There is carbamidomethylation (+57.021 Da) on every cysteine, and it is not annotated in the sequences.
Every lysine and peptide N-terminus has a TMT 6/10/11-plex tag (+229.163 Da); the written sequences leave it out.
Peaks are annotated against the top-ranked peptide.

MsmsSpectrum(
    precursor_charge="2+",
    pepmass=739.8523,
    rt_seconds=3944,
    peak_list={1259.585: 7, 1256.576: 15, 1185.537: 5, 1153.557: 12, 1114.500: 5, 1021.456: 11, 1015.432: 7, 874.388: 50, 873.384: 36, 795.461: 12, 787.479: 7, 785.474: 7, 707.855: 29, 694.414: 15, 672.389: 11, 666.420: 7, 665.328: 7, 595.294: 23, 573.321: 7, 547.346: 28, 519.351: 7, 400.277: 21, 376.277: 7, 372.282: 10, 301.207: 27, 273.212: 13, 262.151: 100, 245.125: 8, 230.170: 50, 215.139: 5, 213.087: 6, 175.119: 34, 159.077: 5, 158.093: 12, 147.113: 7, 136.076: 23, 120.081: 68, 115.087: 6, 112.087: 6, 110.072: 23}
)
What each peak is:
ion	m/z
y1	175.119
y2	262.151
b1	301.207
b2	400.277
b3	547.346
b4	694.414
b5	795.461
y1-17	158.093
y2-17	245.125
y8-64	1015.432
y9-64	1114.500
b8-64	1153.557
a1	273.212
a2	372.282
a3	519.351
a4	666.420
precursor-64^2	707.855
Imm-R-17	112.087
Imm-F	120.081
cleaved tag	230.170
Candidate sequences:
- AVFFTCM(ox)DSR, 99%
Chemical formula: C61[13C]4H100N15[15N]O19S2
Precursor mass error: +0.3 ppm
Explained intensity: 64%
Bond coverage: 7 of 9
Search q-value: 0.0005
Neutral mass: 1477.690 Da
Stretches of unproven order: C6-D8

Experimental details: The specimen is from Drosophila melanogaster. Recorded for this sample: extract: iPOND streptavidin pull-down of EdU-labelled nascent chromatin; multiplexed conditions: EdU pulse and thymidine chase replicates. Peptides were generated by digestion with trypsin. Spectra were acquired by HCD fragmentation.